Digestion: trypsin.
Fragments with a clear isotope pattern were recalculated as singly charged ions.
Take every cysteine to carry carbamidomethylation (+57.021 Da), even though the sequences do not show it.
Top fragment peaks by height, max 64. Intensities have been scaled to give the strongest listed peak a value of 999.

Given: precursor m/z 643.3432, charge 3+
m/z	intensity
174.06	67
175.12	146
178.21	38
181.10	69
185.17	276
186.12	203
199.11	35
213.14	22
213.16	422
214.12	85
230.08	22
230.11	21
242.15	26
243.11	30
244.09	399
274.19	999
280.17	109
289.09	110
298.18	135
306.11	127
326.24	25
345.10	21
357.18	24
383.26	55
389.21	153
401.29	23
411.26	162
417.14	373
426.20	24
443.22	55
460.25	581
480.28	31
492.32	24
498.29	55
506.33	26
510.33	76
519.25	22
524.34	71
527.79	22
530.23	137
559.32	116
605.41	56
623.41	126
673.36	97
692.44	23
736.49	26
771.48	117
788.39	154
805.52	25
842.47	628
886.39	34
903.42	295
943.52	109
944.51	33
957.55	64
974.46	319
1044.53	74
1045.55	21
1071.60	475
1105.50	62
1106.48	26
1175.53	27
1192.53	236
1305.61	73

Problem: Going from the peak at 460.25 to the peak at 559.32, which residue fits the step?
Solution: Observed 99.07, residue mass 99.07, matched to valine (V).

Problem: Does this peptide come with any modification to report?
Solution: Yes, the peptide bears deamidation on N16.

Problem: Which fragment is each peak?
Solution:
* 175.12 = y1
* 181.10 = PT-H2O internal
* 185.17 = a2
* 186.12 = NV-CO internal
* 199.11 = PT internal
* 213.16 = b2
* 214.12 = NV internal
* 230.08 = DN internal
* 274.19 = y2
* 280.17 = y5^2
* 298.18 = PTV internal
* 326.24 = b3
* 345.10 = DDN internal
* 389.21 = y3
* 411.26 = LPTV internal
* 443.22 = y4-NH3
* 460.25 = y4
* 498.29 = PTVLS internal
* 506.33 = b5-H2O
* 524.34 = b5
* 559.32 = y5
* 605.41 = b6-H2O
* 623.41 = b6
* 673.36 = y6
* 736.49 = b7
* 788.39 = y7
* 805.52 = b8-H2O
* 886.39 = y8-NH3
* 903.42 = y8
* 974.46 = y9
* 1105.50 = y10
* 1192.53 = y11
* 1305.61 = y12

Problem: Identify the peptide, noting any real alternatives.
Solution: VLLPTVLSMADDNVAN[+0.9840]VR
Certainty: almost certain